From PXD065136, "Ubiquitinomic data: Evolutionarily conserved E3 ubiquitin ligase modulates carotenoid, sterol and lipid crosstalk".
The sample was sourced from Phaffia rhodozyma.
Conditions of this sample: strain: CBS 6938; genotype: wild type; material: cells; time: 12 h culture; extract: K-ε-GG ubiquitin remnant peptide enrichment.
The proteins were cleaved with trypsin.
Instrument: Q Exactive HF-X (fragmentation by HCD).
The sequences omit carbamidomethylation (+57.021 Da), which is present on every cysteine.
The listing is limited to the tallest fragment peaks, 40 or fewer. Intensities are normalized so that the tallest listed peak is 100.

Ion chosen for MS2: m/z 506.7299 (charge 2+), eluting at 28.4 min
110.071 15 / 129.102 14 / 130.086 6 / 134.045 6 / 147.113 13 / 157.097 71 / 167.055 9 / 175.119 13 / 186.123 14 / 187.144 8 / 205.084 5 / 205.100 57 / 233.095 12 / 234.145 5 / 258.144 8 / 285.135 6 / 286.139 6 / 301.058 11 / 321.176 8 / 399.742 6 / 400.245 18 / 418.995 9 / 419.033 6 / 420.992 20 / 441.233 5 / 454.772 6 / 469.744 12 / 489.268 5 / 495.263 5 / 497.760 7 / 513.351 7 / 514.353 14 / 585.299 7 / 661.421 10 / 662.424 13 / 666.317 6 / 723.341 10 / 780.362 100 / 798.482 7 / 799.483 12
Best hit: TMGGGTGFER
Match confidence: probable, 90%
Formula: C41H65N13O15S | Theoretical neutral mass: 1011.4444 Da | Matched intensity: 35% | Source protein: Deoxyhypusine hydroxylase (LIA1, A0A0F7SJR0) | Species: Phaffia rhodozyma | Precursor neutral mass: 1011.445 Da | Residues whose order the peaks leave open: T1-M2, G5-E9
Assignments: 780.362 [y8], 205.100 [a2], 175.119 [y1], 233.095 [b2], 723.341 [y7], 666.317 [y6]